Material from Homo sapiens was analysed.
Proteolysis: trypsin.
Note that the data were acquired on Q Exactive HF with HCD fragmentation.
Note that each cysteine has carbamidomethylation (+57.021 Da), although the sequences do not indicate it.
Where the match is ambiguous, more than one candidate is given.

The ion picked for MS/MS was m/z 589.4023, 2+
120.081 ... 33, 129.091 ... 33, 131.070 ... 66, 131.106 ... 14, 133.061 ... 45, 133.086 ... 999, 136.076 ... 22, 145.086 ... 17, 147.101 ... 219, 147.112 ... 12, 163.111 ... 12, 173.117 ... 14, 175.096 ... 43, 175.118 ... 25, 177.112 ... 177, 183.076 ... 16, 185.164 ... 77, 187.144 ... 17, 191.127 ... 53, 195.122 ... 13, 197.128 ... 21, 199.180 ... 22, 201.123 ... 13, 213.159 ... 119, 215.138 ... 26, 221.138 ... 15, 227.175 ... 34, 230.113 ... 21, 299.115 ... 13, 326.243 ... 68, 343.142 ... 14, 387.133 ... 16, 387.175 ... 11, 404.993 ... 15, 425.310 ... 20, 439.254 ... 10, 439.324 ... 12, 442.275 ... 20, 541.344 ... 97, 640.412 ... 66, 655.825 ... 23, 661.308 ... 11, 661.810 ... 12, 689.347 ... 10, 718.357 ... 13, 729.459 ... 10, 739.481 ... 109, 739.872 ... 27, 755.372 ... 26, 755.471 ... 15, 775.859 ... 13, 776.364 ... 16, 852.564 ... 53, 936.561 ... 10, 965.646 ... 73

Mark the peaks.
- y1 +R, 175.118
- y5, 541.344
- y6 +V, 640.412
- y7 +V, 739.481
- y8 +L, 852.564
- y9 +L, 965.646
- b2 +IV, 213.159
- b3 +L, 326.243
- b4 +L, 439.324
- a2, 185.164
- internal-VLLV, 425.310

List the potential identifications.
IVLLVVPVLGR [very high, 98%]